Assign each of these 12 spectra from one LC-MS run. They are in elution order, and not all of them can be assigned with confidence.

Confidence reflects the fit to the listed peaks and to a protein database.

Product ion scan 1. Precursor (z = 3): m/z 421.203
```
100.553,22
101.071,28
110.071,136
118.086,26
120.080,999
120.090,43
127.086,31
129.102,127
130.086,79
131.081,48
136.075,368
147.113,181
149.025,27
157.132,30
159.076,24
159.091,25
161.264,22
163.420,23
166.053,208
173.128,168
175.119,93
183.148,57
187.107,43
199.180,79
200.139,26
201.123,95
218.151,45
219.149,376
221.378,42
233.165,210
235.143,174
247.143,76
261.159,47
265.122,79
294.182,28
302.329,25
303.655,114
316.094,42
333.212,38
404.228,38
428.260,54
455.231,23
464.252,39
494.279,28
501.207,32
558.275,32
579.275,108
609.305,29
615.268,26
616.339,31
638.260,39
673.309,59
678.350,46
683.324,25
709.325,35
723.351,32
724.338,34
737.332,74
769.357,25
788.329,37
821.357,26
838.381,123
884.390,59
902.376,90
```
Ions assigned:
y1 +M[Oxidation]	166.053
y2 +V	265.122
y4 +RH	558.275
y5 +D	673.309
y6 +D	788.329
y7 +N	902.376
b2 +IF	261.159
y2-64	201.123
y4-64	494.279
y5-64	609.305
y6-64	724.338
y7-64	838.381
a2	233.165
int. NDDR	501.207
imm H	110.071
imm F	120.080
Interpretation: IFVNDDRHVM[Oxidation] 90%

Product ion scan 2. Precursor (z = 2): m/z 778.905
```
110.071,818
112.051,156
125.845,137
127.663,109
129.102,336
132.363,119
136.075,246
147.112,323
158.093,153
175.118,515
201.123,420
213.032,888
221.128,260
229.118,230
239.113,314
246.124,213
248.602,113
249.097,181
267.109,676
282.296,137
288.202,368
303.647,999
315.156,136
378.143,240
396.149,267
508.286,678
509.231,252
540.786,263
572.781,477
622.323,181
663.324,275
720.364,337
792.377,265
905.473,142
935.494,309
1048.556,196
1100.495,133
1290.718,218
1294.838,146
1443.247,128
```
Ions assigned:
y1 +R	175.118
y4 +GIY	508.286
y6 +PN[Deamidated]	720.364
y8 +SK	935.494
y11 +ELL	1290.718
b2 +HE	267.109
b3 +E	396.149
b4 +L	509.231
b5 +L	622.323
y1-17	158.093
b2-18	249.097
b3-18	378.143
a2	239.113
int. LS	201.123
imm H	110.071
imm Y	136.075
Interpretation: HEELLSKPN[Deamidated]GIYR 99%

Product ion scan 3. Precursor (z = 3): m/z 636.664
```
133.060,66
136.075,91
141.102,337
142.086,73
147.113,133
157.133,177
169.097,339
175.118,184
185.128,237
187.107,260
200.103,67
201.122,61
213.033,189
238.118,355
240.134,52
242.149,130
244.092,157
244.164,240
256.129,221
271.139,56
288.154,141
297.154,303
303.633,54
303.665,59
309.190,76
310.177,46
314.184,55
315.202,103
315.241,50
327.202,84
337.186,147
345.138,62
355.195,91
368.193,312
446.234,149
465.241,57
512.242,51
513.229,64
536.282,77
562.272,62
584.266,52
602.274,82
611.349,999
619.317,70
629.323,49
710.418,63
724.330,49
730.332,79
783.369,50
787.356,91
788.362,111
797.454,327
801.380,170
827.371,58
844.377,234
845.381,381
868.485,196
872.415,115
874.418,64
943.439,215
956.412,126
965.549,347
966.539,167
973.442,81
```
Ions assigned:
y1 +K	147.113
y2 +P	244.164
y3 +A	315.202
y6 +PAQ	611.349
y7 +V	710.418
y8 +S	797.454
y9 +A	868.485
y10 +P	965.549
b2 +DQ	244.092
b3 +T	345.138
b5 +K[Carboxymethyl]A	602.274
b6 +Q	730.332
b7 +A	801.380
b8 +A	872.415
b9 +A	943.439
b4-18	513.229
b5-18	584.266
b7-18	783.369
b10-17(2+)	512.242
int. PAS-18	238.118
int. AAP	240.134
int. PAS	256.129
int. AQA	271.139
int. PAQ	297.154
int. PASV	355.195
int. PAQA	368.193
int. PAQAP	465.241
Interpretation: DQTK[Carboxymethyl]AQAAAPASVPAQAPK 75%

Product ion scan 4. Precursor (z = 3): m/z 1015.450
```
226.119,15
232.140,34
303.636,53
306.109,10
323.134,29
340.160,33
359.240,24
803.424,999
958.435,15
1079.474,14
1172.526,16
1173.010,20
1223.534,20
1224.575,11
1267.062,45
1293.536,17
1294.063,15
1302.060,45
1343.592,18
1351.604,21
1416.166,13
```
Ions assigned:
y2 +GR	232.140
y19(2+)	1079.474
y23(2+)	1302.060
y24(2+) +V	1351.604
b3 +NPQ	340.160
b3-17	323.134
Interpretation: NPQVASTWNEVNSHSNAQC[Carbamidomethyl]VSNNRDGR picked at isotope +3 10%; alternatively NPQVASTWNEVNSHSNAQC[Carbamidomethyl]VSNN[Deamidated]RDGR picked at isotope +2 10%; alternatively NPQVASTWNEVNSHSNAQC[Carbamidomethyl]VSN[Deamidated]NRDGR picked at isotope +2 10%; alternatively NPQVASTWNEVN[Deamidated]SHSNAQC[Carbamidomethyl]VSNNRDGR picked at isotope +2 10%

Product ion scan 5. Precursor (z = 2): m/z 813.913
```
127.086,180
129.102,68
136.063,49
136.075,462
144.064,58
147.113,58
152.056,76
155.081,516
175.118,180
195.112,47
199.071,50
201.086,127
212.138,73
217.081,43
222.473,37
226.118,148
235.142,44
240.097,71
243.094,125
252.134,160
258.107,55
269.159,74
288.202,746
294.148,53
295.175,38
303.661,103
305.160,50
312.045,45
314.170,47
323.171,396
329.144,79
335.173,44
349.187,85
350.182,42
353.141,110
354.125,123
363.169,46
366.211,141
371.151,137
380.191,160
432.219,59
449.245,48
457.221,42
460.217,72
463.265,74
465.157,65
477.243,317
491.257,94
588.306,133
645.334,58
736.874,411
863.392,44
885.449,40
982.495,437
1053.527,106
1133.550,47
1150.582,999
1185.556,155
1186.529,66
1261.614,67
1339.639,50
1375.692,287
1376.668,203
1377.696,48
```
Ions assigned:
y1 +R	175.118
y2 +L	288.202
y5 +GQD	588.306
y8 +APE	885.449
y9 +P	982.495
y10 +A	1053.527
y11 +P	1150.582
y13 +PQ	1375.692
y14(2+) +P	736.874
b2 +PG	155.081
b3 +P	252.134
b4 +P	349.187
b5 +Q	477.243
b7 +PA	645.334
b14	1339.639
y11-17	1133.550
y12-17	1261.614
b5-17	460.217
a2	127.086
int. PP	195.112
int. PQ	226.118
int. PPQ	323.171
int. GPPQ	380.191
int. PPQPA	491.257
Interpretation: PGPPQPAPAPEGQDLR 99%

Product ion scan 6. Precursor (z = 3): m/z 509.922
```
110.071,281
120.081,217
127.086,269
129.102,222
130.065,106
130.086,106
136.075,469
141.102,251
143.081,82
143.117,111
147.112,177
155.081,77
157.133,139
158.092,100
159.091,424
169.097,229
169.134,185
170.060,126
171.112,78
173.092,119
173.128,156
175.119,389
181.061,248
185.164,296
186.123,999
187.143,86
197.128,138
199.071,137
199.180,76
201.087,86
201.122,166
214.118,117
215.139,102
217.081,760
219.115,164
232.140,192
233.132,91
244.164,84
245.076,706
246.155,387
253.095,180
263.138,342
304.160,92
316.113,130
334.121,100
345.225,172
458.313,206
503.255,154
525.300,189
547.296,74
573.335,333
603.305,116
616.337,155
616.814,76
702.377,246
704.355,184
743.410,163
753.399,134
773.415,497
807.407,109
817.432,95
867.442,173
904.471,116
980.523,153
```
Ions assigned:
y1 +R	175.119
y2 +A	246.155
y4 +QE	503.255
y5 +L	616.337
y6 +H	753.399
y7 +N	867.442
y8 +I	980.523
b2 +NV	214.118
y1-17	158.092
a2	186.123
imm H	110.071
imm W	159.091
Interpretation: NVWM[Oxidation]INHLQEAR picked at isotope +1 95%; alternatively NVW[Oxidation]MINHLQEAR picked at isotope +1 5%

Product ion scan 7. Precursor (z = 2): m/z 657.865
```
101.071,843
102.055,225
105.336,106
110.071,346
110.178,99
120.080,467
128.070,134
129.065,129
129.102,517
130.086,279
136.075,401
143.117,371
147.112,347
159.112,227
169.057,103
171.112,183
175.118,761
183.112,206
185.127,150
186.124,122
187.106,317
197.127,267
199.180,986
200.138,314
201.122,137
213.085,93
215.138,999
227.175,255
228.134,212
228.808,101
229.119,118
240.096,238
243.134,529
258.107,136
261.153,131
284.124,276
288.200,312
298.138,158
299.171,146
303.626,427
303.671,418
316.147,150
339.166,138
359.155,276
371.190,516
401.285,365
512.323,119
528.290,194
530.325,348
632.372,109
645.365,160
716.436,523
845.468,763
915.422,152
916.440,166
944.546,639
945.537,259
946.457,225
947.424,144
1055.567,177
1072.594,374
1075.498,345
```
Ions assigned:
y1 +R	175.118
y2 +L	288.200
y3 +L	401.285
y4 +E	530.325
y6 +EK[Carboxymethyl]	845.468
y7 +V	944.546
y8 +Q	1072.594
b2 +LE	243.134
b3 +Q	371.190
y8-17	1055.567
y8-17(2+)	528.290
a2	215.138
imm Q	101.071
imm E	102.055
Interpretation: LEQVEK[Carboxymethyl]ELLR 75%

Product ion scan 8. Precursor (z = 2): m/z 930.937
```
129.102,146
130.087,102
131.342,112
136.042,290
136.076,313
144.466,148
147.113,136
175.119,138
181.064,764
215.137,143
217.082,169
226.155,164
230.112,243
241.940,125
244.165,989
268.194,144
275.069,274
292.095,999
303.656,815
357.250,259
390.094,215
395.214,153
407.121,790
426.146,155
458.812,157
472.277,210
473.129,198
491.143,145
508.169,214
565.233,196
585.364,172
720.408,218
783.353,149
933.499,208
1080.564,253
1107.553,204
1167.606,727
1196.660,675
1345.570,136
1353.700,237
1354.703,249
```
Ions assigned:
y1 +K	147.113
y2 +P	244.165
y3 +L	357.250
y4 +D	472.277
y5 +L	585.364
y8 +GYQ	933.499
y9 +F	1080.564
y10 +S	1167.606
y12 +SV	1353.700
b2 +M[Dioxidation]Q	292.095
b3 +D	407.121
b4 +T	508.169
y1-18	129.102
y1-17	130.087
y2-18	226.155
b2-17	275.069
b3-17	390.094
b4-17	491.143
a1	136.042
int. DT	217.082
imm Y	136.076
y12 M+1	1354.703
Interpretation: M[Dioxidation]QDTSVSFGYQLDLPK 85%

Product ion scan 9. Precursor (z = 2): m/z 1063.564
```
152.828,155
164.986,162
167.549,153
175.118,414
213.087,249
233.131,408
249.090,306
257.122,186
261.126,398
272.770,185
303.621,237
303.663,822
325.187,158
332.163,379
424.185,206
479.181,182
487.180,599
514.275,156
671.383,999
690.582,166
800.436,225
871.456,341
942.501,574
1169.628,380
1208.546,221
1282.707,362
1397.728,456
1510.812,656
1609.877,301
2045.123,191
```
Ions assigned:
y1 +R	175.118
y5	671.383
y6 +E	800.436
y7 +A	871.456
y8 +A	942.501
y10 +NL	1169.628
y11 +I	1282.707
y12 +D	1397.728
y13 +L	1510.812
y14 +V	1609.877
b2 +M[Oxidation]I	261.126
b3 +A	332.163
b4-64	325.187
a2	233.131
int. AGQ	257.122
Interpretation: M[Oxidation]IAGQVLDINLAAEPK[Carboxymethyl]VNR 70%

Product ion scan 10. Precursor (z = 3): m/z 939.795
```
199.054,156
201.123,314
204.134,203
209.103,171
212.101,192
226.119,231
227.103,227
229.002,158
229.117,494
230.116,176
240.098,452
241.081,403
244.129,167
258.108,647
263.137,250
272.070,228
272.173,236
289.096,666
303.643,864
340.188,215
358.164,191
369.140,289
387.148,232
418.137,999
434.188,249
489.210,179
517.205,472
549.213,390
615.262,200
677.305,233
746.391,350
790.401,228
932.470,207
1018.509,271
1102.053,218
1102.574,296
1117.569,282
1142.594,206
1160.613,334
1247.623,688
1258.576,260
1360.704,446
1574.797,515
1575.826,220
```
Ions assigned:
y2 +GK	204.134
y4 +DD	434.188
y5 +N[Deamidated]	549.213
y6 +K	677.305
y7 +I	790.401
y9 +EV	1018.509
y10 +V	1117.569
y14	1574.797
y17(2+) +TST	932.470
y20(2+) +PEL	1102.053
b2 +VE	229.117
b3 +E	358.164
b5 +QE	615.262
a2	201.123
int. PEL	340.188
int. EEQ-18	369.140
int. EEQ	387.148
Interpretation: VEEQEPELTSTPNFVVEVIKN[Deamidated]DDGK 98%

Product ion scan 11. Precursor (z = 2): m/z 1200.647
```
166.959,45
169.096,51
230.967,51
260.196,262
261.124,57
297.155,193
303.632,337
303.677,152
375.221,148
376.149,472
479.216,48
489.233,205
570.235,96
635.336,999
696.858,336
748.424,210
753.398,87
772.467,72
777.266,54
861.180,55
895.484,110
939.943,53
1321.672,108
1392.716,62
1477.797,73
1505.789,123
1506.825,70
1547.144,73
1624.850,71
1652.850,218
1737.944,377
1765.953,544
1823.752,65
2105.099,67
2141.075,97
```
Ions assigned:
y2 +LK	260.196
y3 +D	375.221
y5 +PY	635.336
y6 +L	748.424
y7 +F	895.484
b2 +PA	169.096
b3 +Q	297.155
b12	1321.672
b13 +A	1392.716
b13(2+)	696.858
b14 +L	1505.789
b14(2+)	753.398
b15 +F	1652.850
b16 +L	1765.953
b19 +PYD	2141.075
a14	1477.797
a16	1737.944
int. PY	261.124
int. PYD	376.149
int. LPYD	489.233
Interpretation: PAQPALSREELEALFLPYDLK 90%

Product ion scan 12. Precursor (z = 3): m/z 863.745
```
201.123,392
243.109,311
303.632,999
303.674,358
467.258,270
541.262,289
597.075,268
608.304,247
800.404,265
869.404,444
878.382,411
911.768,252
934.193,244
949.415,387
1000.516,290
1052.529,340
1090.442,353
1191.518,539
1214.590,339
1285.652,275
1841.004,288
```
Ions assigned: none
Interpretation: no reliable match

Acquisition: Species listed for the study: Caenorhabditis elegans and Homo sapiens. The digestion used trypsin. Instrument: Q Exactive HF (fragmentation by HCD).